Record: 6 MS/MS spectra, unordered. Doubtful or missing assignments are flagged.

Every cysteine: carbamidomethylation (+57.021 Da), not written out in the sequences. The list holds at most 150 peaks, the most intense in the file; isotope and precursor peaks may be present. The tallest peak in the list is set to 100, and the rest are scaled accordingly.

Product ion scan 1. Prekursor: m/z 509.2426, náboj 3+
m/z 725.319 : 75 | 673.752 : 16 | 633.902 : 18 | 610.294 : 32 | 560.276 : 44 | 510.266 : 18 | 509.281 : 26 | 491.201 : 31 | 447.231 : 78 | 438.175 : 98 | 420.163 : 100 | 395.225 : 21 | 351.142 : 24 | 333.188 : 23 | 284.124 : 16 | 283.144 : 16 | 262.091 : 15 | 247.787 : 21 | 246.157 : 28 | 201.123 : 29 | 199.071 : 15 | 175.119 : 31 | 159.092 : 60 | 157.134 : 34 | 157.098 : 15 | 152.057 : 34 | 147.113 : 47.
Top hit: GVDSVETLDYNTGR (90%)
Elemental formula: C63H100N18O26 | Order not fixed by the main ion series: G1-V2, D3-L8, T12-G13
Peak assignments:
y4: 447.231
y6: 725.319
y5: 610.294
y1: 175.119
y3: 333.188
b2: 157.098

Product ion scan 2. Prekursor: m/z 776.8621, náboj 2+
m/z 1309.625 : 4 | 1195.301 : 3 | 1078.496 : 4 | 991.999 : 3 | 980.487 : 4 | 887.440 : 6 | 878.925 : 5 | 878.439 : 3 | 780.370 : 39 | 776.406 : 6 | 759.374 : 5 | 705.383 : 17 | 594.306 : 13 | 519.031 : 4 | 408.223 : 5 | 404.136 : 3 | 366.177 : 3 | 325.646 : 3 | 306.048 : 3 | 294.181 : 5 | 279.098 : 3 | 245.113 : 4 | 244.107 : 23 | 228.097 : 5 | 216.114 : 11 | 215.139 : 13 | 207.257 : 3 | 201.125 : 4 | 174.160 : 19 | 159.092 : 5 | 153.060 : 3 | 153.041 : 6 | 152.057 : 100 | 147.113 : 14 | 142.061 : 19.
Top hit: GWTNNSIGEWNFK (99%)
Elemental formula: C71H97N19O21 | Protein match: Activator of Hsp90 ATPase AHSA1-like N-terminal domain-containing protein (ahsa-1, Q93168) | Position in protein: 238-250 | Order not fixed by the main ion series: G1-W2, T3-N5, S6-I7, G8-E9
Peak assignments:
y6: 780.370
b2: 244.107
y1: 147.113
y4: 594.306
a2: 216.114
Imm-W: 159.092
y2: 294.181
y3: 408.223
b2 13C: 245.113
y8: 980.487
y11: 1309.625

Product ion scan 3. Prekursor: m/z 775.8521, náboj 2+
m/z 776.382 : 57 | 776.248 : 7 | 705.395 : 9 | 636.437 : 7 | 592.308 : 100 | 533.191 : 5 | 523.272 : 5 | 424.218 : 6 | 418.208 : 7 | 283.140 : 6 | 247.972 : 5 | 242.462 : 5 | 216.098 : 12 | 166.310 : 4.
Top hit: [Acetyl]-ASQDSDEALPANYK (60%); alternatively another sequence or form (40%)
Peak assignments:
y5: 592.308
internal SQ: 216.098
y6: 705.395
internal PAN: 283.140
y3: 424.218

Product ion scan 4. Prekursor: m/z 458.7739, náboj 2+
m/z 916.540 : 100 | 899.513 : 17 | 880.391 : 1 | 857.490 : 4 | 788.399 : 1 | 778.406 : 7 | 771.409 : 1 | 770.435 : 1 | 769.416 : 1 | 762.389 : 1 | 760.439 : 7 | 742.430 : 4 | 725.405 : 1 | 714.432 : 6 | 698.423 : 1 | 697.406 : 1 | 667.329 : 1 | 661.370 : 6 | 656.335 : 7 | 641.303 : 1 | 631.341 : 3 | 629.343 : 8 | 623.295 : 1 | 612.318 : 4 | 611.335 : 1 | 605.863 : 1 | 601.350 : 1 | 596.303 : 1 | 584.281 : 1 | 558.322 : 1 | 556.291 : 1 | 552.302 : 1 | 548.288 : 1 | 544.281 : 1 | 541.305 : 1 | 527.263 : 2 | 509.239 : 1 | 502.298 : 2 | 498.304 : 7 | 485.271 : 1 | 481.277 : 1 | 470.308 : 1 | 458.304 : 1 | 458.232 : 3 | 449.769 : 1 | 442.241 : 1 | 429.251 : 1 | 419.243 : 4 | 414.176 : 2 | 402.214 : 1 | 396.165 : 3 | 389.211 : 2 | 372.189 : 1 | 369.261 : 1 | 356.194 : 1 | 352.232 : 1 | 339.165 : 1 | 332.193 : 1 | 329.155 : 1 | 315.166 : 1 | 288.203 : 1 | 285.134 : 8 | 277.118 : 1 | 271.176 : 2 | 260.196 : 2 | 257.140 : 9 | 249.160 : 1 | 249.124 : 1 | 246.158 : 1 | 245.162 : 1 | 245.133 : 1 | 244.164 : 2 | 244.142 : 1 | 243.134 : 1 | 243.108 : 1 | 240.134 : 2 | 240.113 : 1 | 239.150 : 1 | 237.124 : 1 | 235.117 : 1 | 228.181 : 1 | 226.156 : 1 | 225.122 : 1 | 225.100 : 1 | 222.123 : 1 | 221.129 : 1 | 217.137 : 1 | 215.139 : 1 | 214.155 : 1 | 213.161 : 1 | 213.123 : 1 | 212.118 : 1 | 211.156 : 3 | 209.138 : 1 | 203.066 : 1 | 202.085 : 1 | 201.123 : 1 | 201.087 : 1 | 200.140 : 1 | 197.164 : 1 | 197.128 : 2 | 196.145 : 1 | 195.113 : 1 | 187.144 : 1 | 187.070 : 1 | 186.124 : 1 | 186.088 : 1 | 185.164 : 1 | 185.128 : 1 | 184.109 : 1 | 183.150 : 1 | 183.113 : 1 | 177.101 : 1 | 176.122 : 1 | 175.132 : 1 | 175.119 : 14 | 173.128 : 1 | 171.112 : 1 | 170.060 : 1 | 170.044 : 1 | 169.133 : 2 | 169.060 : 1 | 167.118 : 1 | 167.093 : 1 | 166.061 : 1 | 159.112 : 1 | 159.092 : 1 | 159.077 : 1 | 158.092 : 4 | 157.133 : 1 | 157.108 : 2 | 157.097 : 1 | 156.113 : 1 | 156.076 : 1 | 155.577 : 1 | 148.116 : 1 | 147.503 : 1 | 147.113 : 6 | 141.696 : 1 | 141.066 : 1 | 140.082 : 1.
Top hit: RVLEMLR (99%)
Elemental formula: C39H73N13O10S | Protein match: Large ribosomal subunit protein eL36 (rpl-36, P49181) | Position in protein: 58-64 | Order not fixed by the main ion series: none
Peak assignments:
p: 916.540
y1: 175.119
b5: 629.343
b4: 498.304
y6: 760.439
y5: 661.370
a6: 714.432
b6: 742.430
b5-NH3: 612.318
y1-NH3: 158.092
y3: 419.243
y2-NH3: 271.176
y1-H2O: 157.108
a5: 601.350
b4-NH3: 481.277
y4: 548.288
b2-NH3: 239.150
y2: 288.203
a4: 470.308
b3: 369.261
b6-NH3: 725.405
p-H2O++: 449.769
y3-NH3: 402.214
y1 13C: 176.122
a2: 228.181
b5-H2O: 611.335
b3-NH3: 352.232

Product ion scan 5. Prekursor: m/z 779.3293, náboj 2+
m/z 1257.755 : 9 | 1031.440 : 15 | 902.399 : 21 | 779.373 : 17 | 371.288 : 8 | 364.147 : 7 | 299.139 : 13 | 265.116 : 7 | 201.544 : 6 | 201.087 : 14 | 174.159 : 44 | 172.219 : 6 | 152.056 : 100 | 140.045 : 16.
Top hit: AEYYEFTSYDNR (90%)
Elemental formula: C70H92N16O25 | Protein match: Non-specific serine/threonine protein kinase (CELE_F02E8.4, Q19122) | Position in protein: 170-181 | Order not fixed by the main ion series: A1-E2, F6-R12
Peak assignments:
y7: 902.399
y8: 1031.440
b2: 201.087
b3: 364.147

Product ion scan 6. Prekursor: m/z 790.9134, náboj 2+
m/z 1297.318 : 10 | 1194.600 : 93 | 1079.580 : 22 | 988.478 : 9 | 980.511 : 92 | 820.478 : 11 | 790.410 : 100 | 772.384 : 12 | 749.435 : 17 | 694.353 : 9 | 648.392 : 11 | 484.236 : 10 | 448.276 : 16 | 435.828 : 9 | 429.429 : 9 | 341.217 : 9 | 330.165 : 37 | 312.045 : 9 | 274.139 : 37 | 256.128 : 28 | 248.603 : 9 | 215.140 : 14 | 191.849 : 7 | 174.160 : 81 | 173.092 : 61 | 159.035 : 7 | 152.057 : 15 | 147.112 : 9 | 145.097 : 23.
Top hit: TATLDVCATSLSITK (99%)
Elemental formula: C66H117N17O25S | Protein match: WD_REPEATS_REGION domain-containing protein (CELE_K05C4.5, Q9XUU8) | Position in protein: 411-425 | Order not fixed by the main ion series: T1-A2, S10-L11, S12-T14
Peak assignments:
y11: 1194.600
y9: 980.511
b2: 173.092
b3: 274.139
internal TLD: 330.165
b3-H2O: 256.128
a2: 145.097
y10: 1079.580
y7: 749.435
y4: 448.276
internal TL: 215.140
y6: 648.392
y8: 820.478
b5-H2O: 484.236
y1: 147.112

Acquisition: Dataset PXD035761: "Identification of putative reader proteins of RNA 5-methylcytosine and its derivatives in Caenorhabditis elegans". The sample material stems from Caenorhabditis elegans. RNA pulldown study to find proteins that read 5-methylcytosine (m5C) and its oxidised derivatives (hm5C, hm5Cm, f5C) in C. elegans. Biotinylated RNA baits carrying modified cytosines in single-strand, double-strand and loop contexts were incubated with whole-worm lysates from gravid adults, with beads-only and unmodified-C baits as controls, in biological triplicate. Peptides were generated by digestion with trypsin. These spectra were measured on Q Exactive. Fragments with a clear isotope pattern were recalculated as singly charged ions.